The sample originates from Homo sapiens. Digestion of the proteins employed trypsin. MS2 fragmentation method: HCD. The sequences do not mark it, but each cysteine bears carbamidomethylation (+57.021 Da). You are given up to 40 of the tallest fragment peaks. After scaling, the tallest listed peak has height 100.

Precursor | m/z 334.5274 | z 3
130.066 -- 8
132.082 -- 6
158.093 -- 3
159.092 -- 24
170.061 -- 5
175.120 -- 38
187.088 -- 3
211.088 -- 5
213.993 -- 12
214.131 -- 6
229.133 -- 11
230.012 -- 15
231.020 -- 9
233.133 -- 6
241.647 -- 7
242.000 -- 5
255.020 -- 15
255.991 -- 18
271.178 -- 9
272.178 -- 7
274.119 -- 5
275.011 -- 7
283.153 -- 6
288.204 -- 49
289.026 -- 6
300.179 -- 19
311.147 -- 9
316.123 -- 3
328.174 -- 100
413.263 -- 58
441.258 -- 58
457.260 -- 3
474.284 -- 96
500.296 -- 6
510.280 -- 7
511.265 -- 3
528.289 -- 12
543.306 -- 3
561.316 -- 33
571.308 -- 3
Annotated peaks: b(3) 328.174 | y(3) 474.284 | a(4) 413.263 | b(4) 441.258 | y(2) 288.204 | y(1) 175.120 | y(4) 561.316 | immonium W 159.092 | a(3) 300.179 | b(5) 528.289 | y(3)-NH3²⁺ 229.133 | y(2)-NH3 271.178 | b(3)-NH3 311.147 | b(5)-H2O 510.280 | b(2) 214.131 | a(5) 500.296 | SW internal 274.119 | y(4)-H2O 543.306 | b(5)-NH3 511.265 | y(3)-NH3 457.260 | y(1)-NH3 158.093
Sequence: RGNLSWLR (99%)
Modifications: none
Formula: C44H72N16O11
Calculated monoisotopic mass: 1000.5566 Da
Intensity explained: 79%
Source protein: Osteoclast-stimulating factor 1 (OSTF1, Q92882)
Location: 83-90
Taxon: Homo sapiens
Observed mass: 1000.560 Da